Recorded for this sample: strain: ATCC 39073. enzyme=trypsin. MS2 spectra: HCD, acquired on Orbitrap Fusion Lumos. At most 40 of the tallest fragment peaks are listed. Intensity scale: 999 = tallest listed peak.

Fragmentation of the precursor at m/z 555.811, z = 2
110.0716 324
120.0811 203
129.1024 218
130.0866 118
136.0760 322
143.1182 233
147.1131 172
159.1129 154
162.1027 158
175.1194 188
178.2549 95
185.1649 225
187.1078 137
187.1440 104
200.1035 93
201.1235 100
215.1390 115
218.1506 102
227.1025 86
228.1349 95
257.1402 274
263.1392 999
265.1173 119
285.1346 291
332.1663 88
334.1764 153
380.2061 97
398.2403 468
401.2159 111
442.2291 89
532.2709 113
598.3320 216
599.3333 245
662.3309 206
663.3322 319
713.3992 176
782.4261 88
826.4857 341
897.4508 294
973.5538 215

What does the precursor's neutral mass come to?
1109.607 Da, obtained as 2 × (m/z − 1.00728).

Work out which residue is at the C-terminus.
That is lysine (K).

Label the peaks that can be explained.
- 147.1131: y1
- 398.2403: y4
- 713.3992: y7
- 826.4857: y8
- 973.5538: y9
- 285.1346: b2
- 129.1024: y1-H2O
- 130.0866: y1-NH3
- 380.2061: b3-H2O
- 257.1402: a2
- 110.0716: Imm-H
- 120.0811: Imm-F

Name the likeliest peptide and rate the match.
HFLAMLPGPK (0.99)

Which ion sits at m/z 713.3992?
m/z 713.3992 is y7: the last 7 residues (AMLPGPK), charge 1+.

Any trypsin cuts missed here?
No, none.

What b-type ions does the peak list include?
b2.